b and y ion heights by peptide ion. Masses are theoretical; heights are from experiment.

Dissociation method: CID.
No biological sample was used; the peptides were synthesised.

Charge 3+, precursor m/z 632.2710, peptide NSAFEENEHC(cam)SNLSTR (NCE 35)
- [202.082:5] [b2+]
- [273.119:7] [b3+]
- [276.167:1] [y2+]
- [295.666:1] [y5++]
- [339.182:1] [y6++]
- [363.199:2] [y3+]
- [419.198:1] [y7++]
- [420.188:3] [b4+]
- [476.283:2] [y4+]
- [487.727:2] [y8++]
- [529.712:1] [b9++]
- [549.230:2] [b5+]
- [552.249:2] [y9++]
- [590.326:1] [y5+]
- [609.270:10] [y10++]
- [609.728:10] [b10++]
- [653.244:1] [b11++]
- [673.791:12] [y11++]
- [677.358:1] [y6+]
- [678.273:1] [b6+]
- [710.265:1] [b12++]
- [738.313:38] [y12++]
- [766.807:1] [b13++]
- [792.316:1] [b7+]
- [810.323:1] [b14++]
- [811.847:100] [y13++]
- [837.388:1] [y7+]
- [847.365:70] [y14++]
- [860.847:1] [b15++]
- [921.358:1] [b8+]
- [974.447:1] [y8+]
- [1217.533:1] [y10+]
- [1218.448:1] [b10+]

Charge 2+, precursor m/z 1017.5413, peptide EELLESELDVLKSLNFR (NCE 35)
- [322.187:4] [y2+]
- [372.177:7] [b3+]
- [436.230:10] [y3+]
- [485.261:4] [b4+]
- [488.801:1] [y8++]
- [546.314:1] [y9++]
- [549.314:15] [y4+]
- [602.856:4] [y10++]
- [614.303:6] [b5+]
- [636.346:100] [y5+]
- [667.377:4] [y11++]
- [701.335:5] [b6+]
- [710.893:20] [y12++]
- [743.388:1] [b13++]
- [764.441:73] [y6+]
- [775.415:16] [y13++]
- [830.378:9] [b7+]
- [831.957:32] [y14++]
- [877.525:77] [y7+]
- [888.499:46] [y15++]
- [930.485:2] [b16++]
- [943.462:9] [b8+]
- [953.020:6] [y16++]
- [976.594:80] [y8+]
- [1058.489:14] [b9+]
- [1091.621:67] [y9+]
- [1157.557:15] [b10+]
- [1204.705:56] [y10+]
- [1270.641:8] [b11+]
- [1333.747:26] [y11+]
- [1398.736:2] [b12+]
- [1420.779:66] [y12+]
- [1485.768:6] [b13+]
- [1549.822:33] [y13+]
- [1598.852:2] [b14+]
- [1662.906:8] [y14+]
- [1712.895:3] [b15+]
- [1775.990:1] [y15+]
- [1859.964:2] [b16+]

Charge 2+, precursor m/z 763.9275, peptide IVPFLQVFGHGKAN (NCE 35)
- [332.193:1] [y3+]
- [389.214:2] [y4+]
- [526.273:2] [y5+]
- [570.365:1] [b5+]
- [583.295:4] [y6+]
- [598.335:1] [b11++]
- [609.325:1] [y11++]
- [657.851:100] [y12++]
- [662.382:4] [b12++]
- [697.901:17] [b13++]
- [698.424:17] [b6+]
- [707.385:3] [y13++]
- [730.363:5] [y7+]
- [797.492:1] [b7+]
- [829.432:2] [y8+]
- [944.560:2] [b8+]
- [957.490:3] [y9+]
- [1001.582:1] [b9+]
- [1070.574:2] [y10+]
- [1138.641:2] [b10+]
- [1195.662:1] [b11+]
- [1217.643:1] [y11+]
- [1314.695:6] [y12+]
- [1323.757:1] [b12+]

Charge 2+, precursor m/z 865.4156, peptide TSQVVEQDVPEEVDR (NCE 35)
- [290.146:2] [y2+]
- [317.146:1] [b3+]
- [389.214:3] [y3+]
- [416.214:6] [b4+]
- [422.214:1] [y7++]
- [479.727:1] [y8++]
- [515.282:6] [b5+]
- [518.257:3] [y4+]
- [608.278:1] [y10++]
- [644.325:5] [b6+]
- [647.299:2] [y5+]
- [707.346:1] [y12++]
- [744.352:100] [y6+]
- [771.376:7] [y13++]
- [772.384:8] [b7+]
- [814.892:1] [y14++]
- [843.421:18] [y7+]
- [887.411:8] [b8+]
- [958.448:12] [y8+]
- [986.479:48] [b9+]
- [1083.532:1] [b10+]
- [1086.506:12] [y9+]
- [1212.574:1] [b11+]
- [1215.549:22] [y10+]
- [1314.617:13] [y11+]
- [1341.617:2] [b12+]
- [1413.686:2] [y12+]
- [1440.685:4] [b13+]
- [1555.712:3] [b14+]